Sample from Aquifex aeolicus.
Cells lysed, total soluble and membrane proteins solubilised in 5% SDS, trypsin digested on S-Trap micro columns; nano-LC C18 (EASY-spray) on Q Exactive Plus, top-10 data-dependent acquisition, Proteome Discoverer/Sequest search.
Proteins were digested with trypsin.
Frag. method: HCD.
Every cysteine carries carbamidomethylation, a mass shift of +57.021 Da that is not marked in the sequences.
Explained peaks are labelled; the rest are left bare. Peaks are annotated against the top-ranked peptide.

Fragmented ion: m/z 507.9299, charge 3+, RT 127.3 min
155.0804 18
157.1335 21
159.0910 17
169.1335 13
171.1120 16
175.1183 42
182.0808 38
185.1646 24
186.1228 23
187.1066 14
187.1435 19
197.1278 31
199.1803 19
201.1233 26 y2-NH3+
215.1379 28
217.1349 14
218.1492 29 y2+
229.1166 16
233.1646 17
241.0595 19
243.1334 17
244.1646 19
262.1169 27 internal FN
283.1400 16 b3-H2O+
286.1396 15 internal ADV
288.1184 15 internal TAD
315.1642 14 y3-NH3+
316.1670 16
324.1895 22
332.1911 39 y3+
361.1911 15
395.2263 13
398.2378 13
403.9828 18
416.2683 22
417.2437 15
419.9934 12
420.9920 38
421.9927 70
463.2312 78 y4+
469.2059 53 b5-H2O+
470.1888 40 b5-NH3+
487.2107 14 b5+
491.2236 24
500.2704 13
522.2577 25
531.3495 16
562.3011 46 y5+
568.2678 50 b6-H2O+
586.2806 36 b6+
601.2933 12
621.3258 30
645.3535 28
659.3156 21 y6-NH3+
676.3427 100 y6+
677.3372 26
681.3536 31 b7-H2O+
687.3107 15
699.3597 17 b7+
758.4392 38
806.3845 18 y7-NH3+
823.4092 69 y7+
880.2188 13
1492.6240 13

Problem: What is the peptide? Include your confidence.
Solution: QATADVLFNVMNAK
Posterior probability: 99%
Close rivals: none in contention

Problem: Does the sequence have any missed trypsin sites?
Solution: No missed sites.